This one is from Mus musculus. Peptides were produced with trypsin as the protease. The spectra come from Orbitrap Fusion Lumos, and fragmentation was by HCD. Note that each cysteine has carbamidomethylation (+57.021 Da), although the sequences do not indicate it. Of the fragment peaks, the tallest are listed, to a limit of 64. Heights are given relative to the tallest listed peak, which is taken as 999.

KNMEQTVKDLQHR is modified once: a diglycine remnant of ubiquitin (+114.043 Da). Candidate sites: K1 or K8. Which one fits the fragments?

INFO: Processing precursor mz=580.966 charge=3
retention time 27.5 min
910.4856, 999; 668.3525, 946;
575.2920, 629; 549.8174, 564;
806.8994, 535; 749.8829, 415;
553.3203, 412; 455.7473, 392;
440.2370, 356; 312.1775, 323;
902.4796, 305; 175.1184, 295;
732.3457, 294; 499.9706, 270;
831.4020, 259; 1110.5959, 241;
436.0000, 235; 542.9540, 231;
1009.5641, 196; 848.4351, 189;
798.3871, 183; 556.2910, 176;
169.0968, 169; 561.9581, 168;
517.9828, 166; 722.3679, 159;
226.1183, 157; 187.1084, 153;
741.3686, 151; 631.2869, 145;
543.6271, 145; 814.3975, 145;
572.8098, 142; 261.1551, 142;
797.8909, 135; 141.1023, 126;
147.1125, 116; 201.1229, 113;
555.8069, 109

Putting the modification on K8 matches y(6)^2+ at 455.7473, y(12)^2+ at 806.8994 and y(6) at 910.4856; putting it on K1 does not. K8 bears the modification, and the peptide is KNMEQTVK(+114.04)DLQHR.

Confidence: almost certain
Interpreted peaks: 175.1184 -> y(1), 312.1775 -> y(2), 440.2370 -> y(3), 553.3203 -> y(4), 668.3525 -> y(5), 910.4856 -> y(6), 455.7473 -> y(6)^2+, 1009.5641 -> y(7), 1110.5959 -> y(8), 555.8069 -> y(8)^2+, 749.8829 -> y(11)^2+, 806.8994 -> y(12)^2+, 631.2869 -> b(5), 732.3457 -> b(6), 831.4020 -> b(7), 741.3686 -> y(11)-NH3^2+, 797.8909 -> y(12)-H2O^2+, 798.3871 -> y(12)-NH3^2+, 226.1183 -> b(2)-NH3, 575.2920 -> parent-NH3^3+, 201.1229 -> int(TV)